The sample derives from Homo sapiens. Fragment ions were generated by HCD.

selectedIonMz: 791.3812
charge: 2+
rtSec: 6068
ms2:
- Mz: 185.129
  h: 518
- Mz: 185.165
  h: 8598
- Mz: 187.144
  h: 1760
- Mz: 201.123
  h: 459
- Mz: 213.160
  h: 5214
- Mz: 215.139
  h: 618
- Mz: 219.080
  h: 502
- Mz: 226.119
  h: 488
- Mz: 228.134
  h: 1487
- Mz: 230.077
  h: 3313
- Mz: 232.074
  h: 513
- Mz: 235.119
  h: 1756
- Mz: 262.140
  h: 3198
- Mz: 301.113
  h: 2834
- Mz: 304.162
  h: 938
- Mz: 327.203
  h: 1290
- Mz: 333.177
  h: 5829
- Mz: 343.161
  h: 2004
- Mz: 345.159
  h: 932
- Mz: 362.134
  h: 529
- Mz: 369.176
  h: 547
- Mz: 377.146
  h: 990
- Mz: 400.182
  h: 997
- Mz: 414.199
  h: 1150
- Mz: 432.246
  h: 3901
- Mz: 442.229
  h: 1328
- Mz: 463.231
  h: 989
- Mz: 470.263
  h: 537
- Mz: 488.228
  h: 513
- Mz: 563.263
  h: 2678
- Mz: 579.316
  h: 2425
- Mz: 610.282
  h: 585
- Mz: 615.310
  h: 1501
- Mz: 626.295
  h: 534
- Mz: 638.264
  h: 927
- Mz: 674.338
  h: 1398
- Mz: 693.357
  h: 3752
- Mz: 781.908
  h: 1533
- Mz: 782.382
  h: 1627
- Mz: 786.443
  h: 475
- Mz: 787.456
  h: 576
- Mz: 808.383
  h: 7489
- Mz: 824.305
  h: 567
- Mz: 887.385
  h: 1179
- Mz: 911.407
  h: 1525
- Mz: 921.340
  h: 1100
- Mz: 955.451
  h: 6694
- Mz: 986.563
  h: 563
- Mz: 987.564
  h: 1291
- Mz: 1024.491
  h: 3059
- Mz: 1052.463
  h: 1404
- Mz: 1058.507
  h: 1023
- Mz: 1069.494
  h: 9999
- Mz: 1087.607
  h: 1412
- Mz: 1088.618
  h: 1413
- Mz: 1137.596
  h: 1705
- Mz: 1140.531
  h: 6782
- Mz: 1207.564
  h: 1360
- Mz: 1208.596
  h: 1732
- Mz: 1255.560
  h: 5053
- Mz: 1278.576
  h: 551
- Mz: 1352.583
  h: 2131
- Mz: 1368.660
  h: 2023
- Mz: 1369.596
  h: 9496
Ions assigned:
185.165	a2
213.160	b2
228.134	int LN
230.077	int ND
262.140	y2
301.113	int NDA
327.203	b3
333.177	y3
343.161	int LND
377.146	int NFD
414.199	int LNDA
432.246	y4
442.229	b4
579.316	y5
610.282	b6-NH3
693.357	y6
782.382	p-H2O++
808.383	y7
955.451	y8
1052.463	y9-NH3
1069.494	y9
1140.531	y10
1255.560	y11
1352.583	y12-NH3
1369.596	y12
Top hit: VLNDANFDNFVADK - confident
Modifications: none; Elemental formula: C70H104N18O24; Intensity explained: 70%; Source protein: Protein disulfide-isomerase A4 (PDIA4, P13667); Taxon: Homo sapiens